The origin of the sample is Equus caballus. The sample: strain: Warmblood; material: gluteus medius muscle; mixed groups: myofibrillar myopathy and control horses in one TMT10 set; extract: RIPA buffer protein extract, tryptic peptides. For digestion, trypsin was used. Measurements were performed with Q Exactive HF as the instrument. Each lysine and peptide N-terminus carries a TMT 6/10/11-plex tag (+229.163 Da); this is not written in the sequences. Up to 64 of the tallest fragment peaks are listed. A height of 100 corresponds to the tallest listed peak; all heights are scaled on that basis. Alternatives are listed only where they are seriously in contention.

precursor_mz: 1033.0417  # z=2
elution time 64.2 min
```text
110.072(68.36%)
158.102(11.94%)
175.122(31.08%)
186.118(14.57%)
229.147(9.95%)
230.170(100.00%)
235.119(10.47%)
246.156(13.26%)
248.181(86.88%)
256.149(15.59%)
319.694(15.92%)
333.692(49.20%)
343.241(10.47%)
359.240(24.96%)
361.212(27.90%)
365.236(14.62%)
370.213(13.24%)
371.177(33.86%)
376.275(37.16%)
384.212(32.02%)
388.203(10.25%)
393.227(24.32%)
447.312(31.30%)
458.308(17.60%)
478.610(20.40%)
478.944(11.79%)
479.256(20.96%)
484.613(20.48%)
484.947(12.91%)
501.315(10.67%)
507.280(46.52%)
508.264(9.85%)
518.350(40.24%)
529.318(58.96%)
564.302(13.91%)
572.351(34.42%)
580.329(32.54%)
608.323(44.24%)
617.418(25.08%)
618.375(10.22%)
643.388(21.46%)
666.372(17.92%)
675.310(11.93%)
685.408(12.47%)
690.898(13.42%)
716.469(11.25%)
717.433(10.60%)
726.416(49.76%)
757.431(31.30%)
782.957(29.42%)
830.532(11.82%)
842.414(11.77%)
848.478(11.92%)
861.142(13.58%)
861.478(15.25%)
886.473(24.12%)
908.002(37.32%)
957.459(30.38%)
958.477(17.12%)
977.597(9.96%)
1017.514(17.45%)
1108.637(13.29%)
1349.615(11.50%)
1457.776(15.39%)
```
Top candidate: YNTPHDMFNVVAAK - 0.99
Formula: C88[13C]8H147N21[15N]2O25S | Share of listed intensity explained: 35% | Bonds covered: 10 of 13 | From protein: Nebulin (NEB, F6U1P4) | Residues: 1133-1146 | Taxon: Equus caballus | Order not fixed by the main ion series: Y1-N2, P4-D6
Assigned peaks: whole tag (230.17), Imm-H (110.07), b2+ (507.28), b3+ (608.32), y3+ (518.35), y1+ (376.28), a3+ (580.33), y2+ (447.31), b6+ (957.46), y4+ (617.42), y11+ (1457.78), a1+ (365.24), y8+ (1108.64), b9++ (675.31), y6+ (830.53), b9+ (1349.62), y7+ (977.60)